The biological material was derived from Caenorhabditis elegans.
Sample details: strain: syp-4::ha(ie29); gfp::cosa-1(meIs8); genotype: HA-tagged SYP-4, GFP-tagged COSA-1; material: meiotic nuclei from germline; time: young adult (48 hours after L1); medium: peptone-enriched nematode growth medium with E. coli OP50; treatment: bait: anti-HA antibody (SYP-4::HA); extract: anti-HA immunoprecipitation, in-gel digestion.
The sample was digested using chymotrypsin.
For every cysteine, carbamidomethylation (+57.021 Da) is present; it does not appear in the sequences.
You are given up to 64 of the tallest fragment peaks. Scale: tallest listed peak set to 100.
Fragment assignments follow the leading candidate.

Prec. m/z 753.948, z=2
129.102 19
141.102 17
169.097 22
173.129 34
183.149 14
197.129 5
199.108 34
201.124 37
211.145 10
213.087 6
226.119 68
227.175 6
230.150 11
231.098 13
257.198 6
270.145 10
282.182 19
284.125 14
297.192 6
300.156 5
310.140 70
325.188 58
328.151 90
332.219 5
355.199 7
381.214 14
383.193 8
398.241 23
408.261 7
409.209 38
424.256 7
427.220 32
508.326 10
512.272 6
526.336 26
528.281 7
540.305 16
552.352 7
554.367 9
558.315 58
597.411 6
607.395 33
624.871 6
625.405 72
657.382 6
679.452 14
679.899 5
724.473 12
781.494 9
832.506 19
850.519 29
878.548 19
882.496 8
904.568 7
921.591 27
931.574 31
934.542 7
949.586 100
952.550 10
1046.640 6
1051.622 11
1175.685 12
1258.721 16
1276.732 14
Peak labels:
- 332.219: y3 +TVL
- 558.315: y5 +PE
- 657.382: y6 +V
- 882.496: y8 +PQ
- 169.097: b2 +AP
- 270.145: b3 +T
- 398.241: b4 +K
- 526.336: b5 +K
- 625.405: b6 +V
- 850.519: b8 +PQ
- 949.586: b9 +V
- 1046.640: b10 +P
- 1175.685: b11 +E
- 1276.732: b12 +T
- 540.305: y5-H2O
- 381.214: b4-NH3
- 508.326: b5-H2O
- 607.395: b6-H2O
- 832.506: b8-H2O
- 931.574: b9-H2O
- 1258.721: b12-H2O
- 141.102: a2
- 597.411: a6
- 921.591: a9
- 173.129: internal-TV-CO
- 197.129: internal-VP
- 199.108: internal-PT
- 201.124: internal-TV
- 213.087: internal-ET-H2O
- 226.119: internal-PQ
- 230.150: internal-TK
- 231.098: internal-ET
- 257.198: internal-KK
- 310.140: internal-PET-H2O
- 325.188: internal-VPQ
- 328.151: internal-PET
- 424.256: internal-VPQV
- 427.220: internal-VPET
- 554.367: internal-PTKKV
Proposed peptides:
1) APTKKVPQVPETVL (prob. 99%)
Mods: none; Calculated mass: 1505.8817 Da; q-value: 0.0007; Source protein: Large ribosomal subunit protein uL30 (rpl-7, O01802); Protein positions: 2-15; Organism: Caenorhabditis elegans; Precursor neutral mass: 1505.881 Da